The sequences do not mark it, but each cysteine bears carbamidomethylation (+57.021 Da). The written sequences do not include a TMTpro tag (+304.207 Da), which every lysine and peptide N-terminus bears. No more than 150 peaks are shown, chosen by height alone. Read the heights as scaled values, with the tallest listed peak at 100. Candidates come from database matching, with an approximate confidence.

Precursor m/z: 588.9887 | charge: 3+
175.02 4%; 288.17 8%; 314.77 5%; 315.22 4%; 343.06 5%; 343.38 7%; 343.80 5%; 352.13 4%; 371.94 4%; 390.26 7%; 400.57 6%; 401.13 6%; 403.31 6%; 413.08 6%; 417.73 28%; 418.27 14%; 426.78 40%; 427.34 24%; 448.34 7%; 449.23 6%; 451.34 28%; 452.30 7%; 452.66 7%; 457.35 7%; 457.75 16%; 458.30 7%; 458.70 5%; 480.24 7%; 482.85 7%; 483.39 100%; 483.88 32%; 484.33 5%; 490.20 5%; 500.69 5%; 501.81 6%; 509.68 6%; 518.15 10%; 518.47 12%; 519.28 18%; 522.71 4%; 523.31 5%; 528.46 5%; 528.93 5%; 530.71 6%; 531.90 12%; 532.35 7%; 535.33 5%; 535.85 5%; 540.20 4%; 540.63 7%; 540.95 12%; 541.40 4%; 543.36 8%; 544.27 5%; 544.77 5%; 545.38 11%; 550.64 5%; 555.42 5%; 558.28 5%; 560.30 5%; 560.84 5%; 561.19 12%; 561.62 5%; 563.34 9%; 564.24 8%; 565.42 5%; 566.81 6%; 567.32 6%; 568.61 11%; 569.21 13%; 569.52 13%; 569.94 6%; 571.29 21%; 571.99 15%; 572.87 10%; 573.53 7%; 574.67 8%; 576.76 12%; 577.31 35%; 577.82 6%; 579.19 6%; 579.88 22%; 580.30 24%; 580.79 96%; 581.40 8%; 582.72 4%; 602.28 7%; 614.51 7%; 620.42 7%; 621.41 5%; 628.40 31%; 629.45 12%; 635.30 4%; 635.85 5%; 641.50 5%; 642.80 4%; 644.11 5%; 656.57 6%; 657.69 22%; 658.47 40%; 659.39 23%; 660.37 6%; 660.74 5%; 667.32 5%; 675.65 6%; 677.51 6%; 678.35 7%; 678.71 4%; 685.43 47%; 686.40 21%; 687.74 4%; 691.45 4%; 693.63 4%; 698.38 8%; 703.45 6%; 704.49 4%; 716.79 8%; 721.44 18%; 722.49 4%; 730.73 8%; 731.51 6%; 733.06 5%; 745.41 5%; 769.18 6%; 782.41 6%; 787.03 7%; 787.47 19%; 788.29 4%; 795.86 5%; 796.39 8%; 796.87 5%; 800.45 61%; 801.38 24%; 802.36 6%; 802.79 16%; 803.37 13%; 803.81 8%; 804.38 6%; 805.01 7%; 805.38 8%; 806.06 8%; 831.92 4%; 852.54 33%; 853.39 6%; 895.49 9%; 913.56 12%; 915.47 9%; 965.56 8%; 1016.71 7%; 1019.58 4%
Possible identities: {"TITTMIDGPQDLR": "firm"}
PTMs: only the fixed ones | Calculated mass: 1763.9412 Da | Protein: Tenascin-X (TNXB, P22105) | Residues: 835-847 | Neutral mass: 1763.944 Da | Residues the ladder does not order: T1-I2, P9-Q10, L12-R13
Fragment matches: 288.17 is y2; 403.31 is y3; 628.40 is y5; 685.43 is y6; 800.45 is y7; 913.56 is y8; 519.28 is b2; 620.42 is b3; 721.44 is b4; 852.54 is b5; 426.78 is b5(2+); 965.56 is b6; 483.39 is b6(2+); 540.95 is b7(2+); 569.52 is b8(2+); 895.49 is y8-H2O; 531.90 is b7-H2O(2+); 629.45 is y5 isotope; 686.40 is y6 isotope; 722.49 is b4 isotope; 801.38 is y7 isotope; 853.39 is b5 isotope

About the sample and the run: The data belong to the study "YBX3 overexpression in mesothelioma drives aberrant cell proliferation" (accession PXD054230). The sample is from Homo sapiens. Experimental condition: material: cultured cells; extract: OOPS interface (RNA-bound proteins); mixed conditions: mesothelioma patient-derived cell lines 7T, 8T, 13T and healthy primary control cells. Proteolysis: trypsin. Spectra were recorded on Orbitrap Fusion Lumos using CID fragmentation. MS2 resolution: low (0.5 m/z tolerance).